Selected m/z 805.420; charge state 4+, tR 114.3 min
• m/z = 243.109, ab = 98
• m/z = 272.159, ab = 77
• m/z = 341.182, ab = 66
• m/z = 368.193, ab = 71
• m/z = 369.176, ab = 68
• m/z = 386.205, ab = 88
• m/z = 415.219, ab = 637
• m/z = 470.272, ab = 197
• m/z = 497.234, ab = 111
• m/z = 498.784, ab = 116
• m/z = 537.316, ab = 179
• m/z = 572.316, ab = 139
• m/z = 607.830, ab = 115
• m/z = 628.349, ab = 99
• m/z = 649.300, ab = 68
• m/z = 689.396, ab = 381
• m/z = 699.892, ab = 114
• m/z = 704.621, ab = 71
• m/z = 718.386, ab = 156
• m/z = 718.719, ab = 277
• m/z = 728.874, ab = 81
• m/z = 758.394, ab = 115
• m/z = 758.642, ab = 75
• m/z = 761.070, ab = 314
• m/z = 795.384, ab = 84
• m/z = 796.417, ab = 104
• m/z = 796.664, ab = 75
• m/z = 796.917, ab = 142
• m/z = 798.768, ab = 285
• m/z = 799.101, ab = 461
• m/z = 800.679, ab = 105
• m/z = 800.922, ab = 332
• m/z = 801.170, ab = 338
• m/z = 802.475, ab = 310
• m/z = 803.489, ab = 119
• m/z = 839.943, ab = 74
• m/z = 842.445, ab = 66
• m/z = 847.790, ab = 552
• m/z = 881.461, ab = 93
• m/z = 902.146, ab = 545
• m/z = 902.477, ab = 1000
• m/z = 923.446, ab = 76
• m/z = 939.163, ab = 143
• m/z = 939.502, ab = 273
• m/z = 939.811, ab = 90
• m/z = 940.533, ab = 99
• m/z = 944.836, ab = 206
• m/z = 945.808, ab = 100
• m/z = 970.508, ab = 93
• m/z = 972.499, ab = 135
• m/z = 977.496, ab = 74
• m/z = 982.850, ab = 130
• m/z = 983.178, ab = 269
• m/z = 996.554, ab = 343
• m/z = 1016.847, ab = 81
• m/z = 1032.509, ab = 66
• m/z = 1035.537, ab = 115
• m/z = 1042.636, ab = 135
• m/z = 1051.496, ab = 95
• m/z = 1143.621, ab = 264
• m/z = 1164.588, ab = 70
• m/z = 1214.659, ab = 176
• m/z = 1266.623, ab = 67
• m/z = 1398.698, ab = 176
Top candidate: LGTNQYFIQ[Deamidated]GRPTEVDALAFGHINSILSR
Probability correct: 45%
Could also be: LGTNQ[Deamidated]YFIQGRPTEVDALAFGHINSILSR, 20%; LGTNQYFIQGRPTEVDALAFGHINSILSR isolated at M+1, 15%; LGTNQYFIQGR[Deamidated]PTEVDALAFGHINSILSR, 5%
From protein: Metaxin 2 (NEMVEDRAFT_v1g126254, A7SPN8) | Species: Nematostella vectensis | Precursor neutral mass: 3217.651 Da
What each peak is for the leading candidate:
int NQ: 243.109
b3: 272.159
b4-H2O: 368.193
b4-NH3: 369.176
b4: 386.205
y8^2: 470.272
b5-NH3: 497.234
y9^2: 498.784
y10^2: 572.316
y11^2: 607.830
y6: 689.396
y13^2: 699.892
y20^3: 718.386
y20^3+i: 718.719
b14-NH3^2: 795.384
y22^3: 799.101
prec-H2O^4: 800.922
prec-NH3^4: 801.170
y7: 802.475
y24^3: 902.477
y18^2: 970.508
y26^3: 983.178
y9: 996.554
y27^3: 1016.847
y10: 1143.621
y11: 1214.659

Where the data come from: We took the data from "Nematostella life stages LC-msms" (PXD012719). Organism(s): Nematostella vectensis. Protein digestion was performed with trypsin. The fragmentation method was HCD, and the measurements were made on Q Exactive.